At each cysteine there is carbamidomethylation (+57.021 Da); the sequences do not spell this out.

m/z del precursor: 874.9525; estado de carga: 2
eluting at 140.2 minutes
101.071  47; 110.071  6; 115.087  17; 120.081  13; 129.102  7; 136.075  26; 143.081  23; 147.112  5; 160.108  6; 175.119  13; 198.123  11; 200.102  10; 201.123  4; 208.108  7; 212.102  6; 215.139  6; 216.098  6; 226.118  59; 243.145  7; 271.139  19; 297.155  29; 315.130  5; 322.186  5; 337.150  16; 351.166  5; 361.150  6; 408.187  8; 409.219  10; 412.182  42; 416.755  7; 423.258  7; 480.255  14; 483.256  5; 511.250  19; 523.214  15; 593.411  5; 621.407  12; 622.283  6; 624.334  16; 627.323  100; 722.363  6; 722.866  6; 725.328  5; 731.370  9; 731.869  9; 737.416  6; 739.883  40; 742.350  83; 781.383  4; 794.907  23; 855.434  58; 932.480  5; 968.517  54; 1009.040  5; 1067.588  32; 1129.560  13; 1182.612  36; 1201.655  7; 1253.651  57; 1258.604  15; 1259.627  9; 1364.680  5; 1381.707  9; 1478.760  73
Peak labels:
  101.071 Imm-Q
  115.087 a2+
  120.081 Imm-F
  143.081 b2+
  175.119 y1+
  198.123 QP-CO internal
  200.102 AQ internal
  226.118 QP internal
  243.145 a3+
  271.139 b3+
  297.155 AQP internal
  315.130 QAD internal
  322.186 y2+
  351.166 b4-NH3+
  409.219 y3+
  412.182 PQAD internal
  480.255 y4+
  511.250 PQADV internal
  624.334 PQADVL internal
  627.323 y5+
  725.328 y6-NH3+
  731.370 y13-NH3++
  731.869 y13-NH3++ iso1
  739.883 y13++
  742.350 y6+
  781.383 b8+
  794.907 y14-H2O++
  855.434 y7+
  968.517 y8+
  1067.588 y9+
  1182.612 y10+
  1253.651 y11+
  1364.680 y12-NH3+
  1381.707 y12+
  1478.760 y13+
First choice: AAQPQADVLLN[Deamidated]FASFR
Conf.: 99%
Modifications: deamidation on N11; Molecular formula: C79H121N21O24; Precursor mass error: +0.6 ppm; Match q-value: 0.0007

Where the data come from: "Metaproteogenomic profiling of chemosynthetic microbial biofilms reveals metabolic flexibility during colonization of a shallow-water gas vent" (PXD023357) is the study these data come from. Conditions of this sample: organism: microbial mat metagenome (Epsilon- and Gammaproteobacteria); material: filamentous microbial biofilm; setting: shallow-water marine gas vent, about 3 m depth; extract: total protein, Laemmli buffer and urea, in-gel trypsin digest; method: label-free nanoLC-MS/MS, C18, Q Exactive HF, data-dependent acquisition. Digested with trypsin.